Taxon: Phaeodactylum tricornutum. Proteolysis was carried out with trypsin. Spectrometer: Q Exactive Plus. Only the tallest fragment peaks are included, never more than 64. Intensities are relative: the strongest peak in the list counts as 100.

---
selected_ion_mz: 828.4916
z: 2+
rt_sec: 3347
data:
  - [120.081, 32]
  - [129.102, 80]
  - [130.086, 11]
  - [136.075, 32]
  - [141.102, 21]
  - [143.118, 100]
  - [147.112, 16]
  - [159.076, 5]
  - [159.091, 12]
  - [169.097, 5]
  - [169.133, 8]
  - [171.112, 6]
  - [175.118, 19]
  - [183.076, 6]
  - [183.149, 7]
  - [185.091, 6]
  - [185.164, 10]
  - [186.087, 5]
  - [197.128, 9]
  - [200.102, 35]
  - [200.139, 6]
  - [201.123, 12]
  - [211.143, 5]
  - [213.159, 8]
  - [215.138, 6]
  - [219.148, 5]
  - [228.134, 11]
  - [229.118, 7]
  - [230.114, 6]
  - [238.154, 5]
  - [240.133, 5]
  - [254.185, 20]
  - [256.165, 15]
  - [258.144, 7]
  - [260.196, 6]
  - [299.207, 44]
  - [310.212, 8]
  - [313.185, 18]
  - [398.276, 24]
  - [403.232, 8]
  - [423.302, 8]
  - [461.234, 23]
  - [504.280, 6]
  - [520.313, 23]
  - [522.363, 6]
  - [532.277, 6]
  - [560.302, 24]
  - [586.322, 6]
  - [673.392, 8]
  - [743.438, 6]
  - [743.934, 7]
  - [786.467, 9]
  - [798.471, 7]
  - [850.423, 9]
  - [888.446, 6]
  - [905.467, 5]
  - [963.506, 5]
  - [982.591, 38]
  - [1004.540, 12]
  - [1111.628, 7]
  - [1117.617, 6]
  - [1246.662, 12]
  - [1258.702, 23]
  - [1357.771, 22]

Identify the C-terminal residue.
The residue is lysine (K).

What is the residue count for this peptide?
Its length is 14 residues.

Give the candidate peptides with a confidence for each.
{"[Carbamidomethyl]-LKVFEPVLIVGQEK": "85%"}

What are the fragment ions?
  143.118 a1+
  129.102 y1-H2O+
  299.207 b2+
  982.591 y9+
  120.081 immonium F
  560.302 y5+
  398.276 b3+
  461.234 y4+
  1258.702 y11+
  1357.771 y12+
  147.112 y1+
  130.086 y1-NH3+
  185.164 VL-CO internal
  786.467 y7+
  197.128 PV internal
  673.392 y6+
  213.159 VL internal
  169.133 PV-CO internal
  310.212 PVL internal
  258.144 y2-H2O+
  743.934 y13++ iso1
  1111.628 y10+
  522.363 PVLIV internal
  171.112 b1+
  743.438 y13++
  504.280 KVFE internal
  186.087 GQ internal